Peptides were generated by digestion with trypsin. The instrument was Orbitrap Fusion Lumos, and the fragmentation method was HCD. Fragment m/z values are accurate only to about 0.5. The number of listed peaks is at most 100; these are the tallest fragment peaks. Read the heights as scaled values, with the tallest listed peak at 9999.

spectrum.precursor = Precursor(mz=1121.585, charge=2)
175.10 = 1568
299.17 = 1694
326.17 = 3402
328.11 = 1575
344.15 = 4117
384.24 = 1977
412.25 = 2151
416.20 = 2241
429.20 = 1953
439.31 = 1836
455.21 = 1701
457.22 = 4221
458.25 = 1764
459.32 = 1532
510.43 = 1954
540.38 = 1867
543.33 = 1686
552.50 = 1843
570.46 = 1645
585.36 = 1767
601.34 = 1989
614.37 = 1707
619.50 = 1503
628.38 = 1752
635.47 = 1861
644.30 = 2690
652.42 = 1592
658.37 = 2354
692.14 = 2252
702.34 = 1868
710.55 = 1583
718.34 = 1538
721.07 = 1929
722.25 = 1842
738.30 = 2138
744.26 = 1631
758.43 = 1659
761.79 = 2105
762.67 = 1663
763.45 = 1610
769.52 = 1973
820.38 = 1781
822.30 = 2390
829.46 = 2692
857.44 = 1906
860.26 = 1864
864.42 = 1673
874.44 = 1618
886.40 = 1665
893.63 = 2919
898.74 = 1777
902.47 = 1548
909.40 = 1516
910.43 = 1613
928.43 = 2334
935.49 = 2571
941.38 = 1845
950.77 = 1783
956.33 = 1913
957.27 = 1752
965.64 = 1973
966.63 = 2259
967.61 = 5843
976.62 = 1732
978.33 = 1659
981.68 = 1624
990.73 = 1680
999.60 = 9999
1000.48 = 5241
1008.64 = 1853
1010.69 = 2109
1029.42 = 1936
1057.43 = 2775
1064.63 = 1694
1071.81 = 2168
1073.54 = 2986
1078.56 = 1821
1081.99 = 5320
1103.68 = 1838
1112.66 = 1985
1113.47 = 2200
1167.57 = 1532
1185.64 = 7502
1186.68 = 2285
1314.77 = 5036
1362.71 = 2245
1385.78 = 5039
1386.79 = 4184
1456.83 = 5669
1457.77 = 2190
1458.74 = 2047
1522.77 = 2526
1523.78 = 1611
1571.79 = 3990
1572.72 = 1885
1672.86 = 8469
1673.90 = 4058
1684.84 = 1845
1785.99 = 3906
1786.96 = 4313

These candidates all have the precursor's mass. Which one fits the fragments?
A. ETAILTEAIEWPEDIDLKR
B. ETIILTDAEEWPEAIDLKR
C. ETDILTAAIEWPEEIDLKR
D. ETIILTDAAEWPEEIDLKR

Final answer: D, ETIILTDAAEWPEEIDLKR.

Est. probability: 0.99
What each peak is:
175.10  y1
326.17  b3-H2O
344.15  b3
416.20  y3
429.20  a4
439.31  b4-H2O
457.22  b4
458.25  b4 13C
552.50  b5-H2O
570.46  b5
644.30  y5
758.43  a7
829.46  a8
857.44  b8
893.63  y15 2+
902.47  y7
910.43  b9-H2O
928.43  b9
999.60  y8
1000.48  y8 13C
1057.43  b10 or y18 2+
1112.66  precursor-H2O 2+
1185.64  y9
1186.68  y9 13C
1314.77  y10
1385.78  y11
1386.79  y11 13C
1456.83  y12
1457.77  y12 13C
1571.79  y13
1572.72  y13 13C
1672.86  y14
1673.90  y14 13C
1785.99  y15
1786.96  y15 13C